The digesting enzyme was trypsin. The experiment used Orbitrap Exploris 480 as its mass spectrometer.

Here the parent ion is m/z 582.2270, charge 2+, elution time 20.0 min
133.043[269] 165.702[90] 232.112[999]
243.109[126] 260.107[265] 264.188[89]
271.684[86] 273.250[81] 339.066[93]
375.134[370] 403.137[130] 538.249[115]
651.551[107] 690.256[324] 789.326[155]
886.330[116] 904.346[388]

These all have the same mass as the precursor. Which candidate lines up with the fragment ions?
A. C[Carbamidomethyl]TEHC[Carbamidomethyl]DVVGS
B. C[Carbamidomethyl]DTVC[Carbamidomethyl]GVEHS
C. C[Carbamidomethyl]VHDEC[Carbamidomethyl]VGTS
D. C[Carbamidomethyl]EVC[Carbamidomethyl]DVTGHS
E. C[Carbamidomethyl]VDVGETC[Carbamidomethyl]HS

E - C[Carbamidomethyl]VDVGETC[Carbamidomethyl]HS. Looking at matched b and y ions, we get 0 for A, 1 for B, 2 for C, 1 for D and 7 for E.

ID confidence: 99%
Assignments: y_2+ = 243.109; y_3+ = 403.137; y_6+ = 690.256; y_7+ = 789.326; y_8+ = 904.346; b_2+ = 260.107; b_3+ = 375.134; y_8-H2O+ = 886.330; a_1+ = 133.043; a_2+ = 232.112